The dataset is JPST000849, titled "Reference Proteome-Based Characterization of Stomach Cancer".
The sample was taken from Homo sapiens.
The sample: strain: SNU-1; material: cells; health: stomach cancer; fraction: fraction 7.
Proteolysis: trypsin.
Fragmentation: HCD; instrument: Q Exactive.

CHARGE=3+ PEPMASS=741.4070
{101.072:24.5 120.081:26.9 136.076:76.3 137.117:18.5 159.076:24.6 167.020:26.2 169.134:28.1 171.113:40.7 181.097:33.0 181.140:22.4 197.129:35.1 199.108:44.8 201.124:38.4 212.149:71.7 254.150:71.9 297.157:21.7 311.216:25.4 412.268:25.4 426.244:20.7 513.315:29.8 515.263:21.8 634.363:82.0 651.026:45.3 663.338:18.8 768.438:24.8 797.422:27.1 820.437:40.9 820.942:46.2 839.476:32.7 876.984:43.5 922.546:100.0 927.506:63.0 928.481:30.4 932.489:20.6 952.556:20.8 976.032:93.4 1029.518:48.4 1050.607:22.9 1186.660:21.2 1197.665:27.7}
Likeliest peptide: ASLPTLGFTHFQPAQLTTVGK[Label:13C(6)15N(2)]
Conf.: 0.99
Modified residues: a heavy SILAC label on K21 | Molecular formula: C96[13C]6H160N24[15N]2O29 | Monoisotopic mass: 2221.1987 Da | Bonds covered: 12 of 20 | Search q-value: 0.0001 | Observed mass: 2221.199 Da | Residues whose order the peaks leave open: A1-S2, G7-H10, P13-L16, G20-K21
Annotation: 212.15 y2, 311.22 y3, 412.27 y4, 513.32 y5, 922.55 y9, 1050.61 y10, 1197.67 y11, 820.44 y15^2, 876.98 y16^2, 927.51 y17^2, 976.03 y18^2, 651.03 y18^3, 159.08 b2, 137.12 y1-H2O, 254.15 b3-H2O, 171.11 LG internal, 181.10 PT-H2O internal, 199.11 PT internal, 201.12 SL internal, 297.16 QPA internal, 101.07 imm(Q), 120.08 imm(F), 820.94 y15^2 isotope